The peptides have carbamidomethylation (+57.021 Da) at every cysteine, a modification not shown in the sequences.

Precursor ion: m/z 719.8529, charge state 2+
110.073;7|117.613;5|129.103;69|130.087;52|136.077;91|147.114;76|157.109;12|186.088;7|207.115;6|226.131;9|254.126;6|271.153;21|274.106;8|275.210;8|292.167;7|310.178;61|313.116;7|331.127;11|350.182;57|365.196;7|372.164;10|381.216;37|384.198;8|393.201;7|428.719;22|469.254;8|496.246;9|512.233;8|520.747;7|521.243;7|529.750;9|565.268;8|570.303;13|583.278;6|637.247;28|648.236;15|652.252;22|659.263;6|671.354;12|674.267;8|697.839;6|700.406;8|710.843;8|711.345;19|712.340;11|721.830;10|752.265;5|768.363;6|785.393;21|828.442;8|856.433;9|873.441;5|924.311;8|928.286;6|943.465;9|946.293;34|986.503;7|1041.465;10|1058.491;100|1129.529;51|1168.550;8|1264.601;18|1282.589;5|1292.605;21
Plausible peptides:
1) RNPTTTNASDAYK (confidence 99%)
PTMs: none | Bond coverage: 11 of 12 | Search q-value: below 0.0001 | Order not fixed by the main ion series: P3-T4
Fragment matches: 1058.49: b10, 136.08: Y immonium, 147.11: y1, 129.10: y1-H2O, 310.18: y2, 130.09: y1-NH3, 1129.53: b11, 381.22: y3, 428.72: b8(2+), 1292.61: b12, 785.39: b7, 271.15: b2, 711.35: parent-NH3(2+), 1264.60: a12, 570.30: b5, 671.35: b6, 1041.47: b10-NH3, 529.75: b10(2+), 943.47: b9, 496.25: y4, 856.43: b8, 828.44: a8, 384.20: b7-H2O(2+), 469.25: b4, 274.11: internal ASD, 565.27: b11(2+), 1168.55: y11, 710.84: parent-H2O(2+), 292.17: y2-H2O, 393.20: b7(2+), 520.75: b10-H2O(2+), 186.09: internal NA, 254.13: b2-NH3, 768.36: y7, 583.28: y5, 1282.59: y12

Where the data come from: Material from Candida albicans was analysed. The study examines how loss of the main mitochondrial RNA-degrading complex (mtEXO) changes the mitochondrial proteome of Candida albicans. Proteins from mitochondria isolated from mutant and control strains were compared by LC-MS/MS. Sample details: material: isolated mitochondria; extract: FASP trypsin digest. Peptides were produced with trypsin as the protease. Acquired on LTQ Orbitrap Elite with HCD.